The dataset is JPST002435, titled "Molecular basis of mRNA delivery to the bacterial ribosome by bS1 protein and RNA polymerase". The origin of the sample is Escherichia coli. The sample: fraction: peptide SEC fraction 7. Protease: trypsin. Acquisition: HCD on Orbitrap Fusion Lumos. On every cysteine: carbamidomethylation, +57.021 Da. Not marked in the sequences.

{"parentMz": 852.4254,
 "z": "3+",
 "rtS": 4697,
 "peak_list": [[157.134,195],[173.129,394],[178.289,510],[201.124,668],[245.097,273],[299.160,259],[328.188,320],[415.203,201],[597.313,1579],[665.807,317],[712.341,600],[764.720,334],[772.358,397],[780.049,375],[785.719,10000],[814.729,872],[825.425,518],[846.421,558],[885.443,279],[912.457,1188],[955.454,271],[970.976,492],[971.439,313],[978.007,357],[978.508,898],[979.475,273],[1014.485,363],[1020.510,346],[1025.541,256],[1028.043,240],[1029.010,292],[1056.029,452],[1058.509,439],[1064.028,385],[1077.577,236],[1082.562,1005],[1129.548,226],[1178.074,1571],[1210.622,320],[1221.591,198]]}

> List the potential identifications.
ISPM[+15.9949]AVEEVIEMQGLSLDPTSHR (secure)

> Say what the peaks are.
a2 = 173.129 | b2 = 201.124 | y5++ = 299.160 | int(PM[+15.9949]AV) = 415.203 | y5 = 597.313 | y6 = 712.341 | y21+++ = 785.719 | y22+++ = 814.729 | y7 = 825.425 | precursor-H2O+++ = 846.421 | y8 = 912.457 | y17++ = 970.976 | y18++ = 1020.510 | y9 = 1025.541 | y19++ = 1056.029 | y10 = 1082.562 | y20++ = 1129.548 | y21++ = 1178.074 | y11 = 1210.622 | y22++ = 1221.591